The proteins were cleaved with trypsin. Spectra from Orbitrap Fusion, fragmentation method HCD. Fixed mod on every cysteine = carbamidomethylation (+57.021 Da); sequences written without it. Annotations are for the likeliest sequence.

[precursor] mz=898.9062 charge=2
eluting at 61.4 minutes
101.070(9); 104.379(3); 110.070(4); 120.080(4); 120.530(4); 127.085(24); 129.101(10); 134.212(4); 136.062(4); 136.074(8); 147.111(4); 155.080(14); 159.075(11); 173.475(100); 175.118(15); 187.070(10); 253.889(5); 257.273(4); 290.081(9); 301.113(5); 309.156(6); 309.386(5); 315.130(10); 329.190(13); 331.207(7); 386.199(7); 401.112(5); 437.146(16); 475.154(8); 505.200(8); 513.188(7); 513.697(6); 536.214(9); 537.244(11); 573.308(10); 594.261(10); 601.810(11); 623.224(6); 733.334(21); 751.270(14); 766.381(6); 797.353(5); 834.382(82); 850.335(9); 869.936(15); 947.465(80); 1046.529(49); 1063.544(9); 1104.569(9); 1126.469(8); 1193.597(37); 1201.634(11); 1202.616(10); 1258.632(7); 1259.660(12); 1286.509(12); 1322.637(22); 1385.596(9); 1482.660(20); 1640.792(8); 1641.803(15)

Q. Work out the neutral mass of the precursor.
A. It comes to 1795.798 Da, via (m/z − 1.00728) × 2.

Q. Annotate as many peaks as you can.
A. y1 +R 175.118, y3 +GV 331.207, y5 +NQ 573.308, y6 +C 733.334, y7 +T 834.382, y8 +I 947.465, y9 +V 1046.529, y10 +F 1193.597, y11 +E 1322.637, y12 +C 1482.660, b2 +DA 187.070, b3 +Q 315.130, b4 +C 475.154, b6 +EF 751.270, b7 +V 850.335, y13-NH3(2+) 797.353, a2 159.075, int. CEF 437.146, int. CEFV 536.214, imm Q 101.070, imm F 120.080

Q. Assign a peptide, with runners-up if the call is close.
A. DAQCEFVITCNQGVR 99%

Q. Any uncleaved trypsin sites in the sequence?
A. No site was missed.